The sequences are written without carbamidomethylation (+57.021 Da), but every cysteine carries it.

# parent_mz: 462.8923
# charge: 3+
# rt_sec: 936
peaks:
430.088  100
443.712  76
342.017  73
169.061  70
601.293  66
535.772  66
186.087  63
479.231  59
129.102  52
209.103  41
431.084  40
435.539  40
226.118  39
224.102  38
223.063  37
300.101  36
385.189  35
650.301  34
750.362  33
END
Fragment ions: no ion series assigned
Proposed peptide: none found
Observed mass: 1385.655 Da

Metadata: Organism(s): Escherichia coli. Peptides were produced with trypsin as the protease. Tandem mass spectra were obtained on Orbitrap Astral.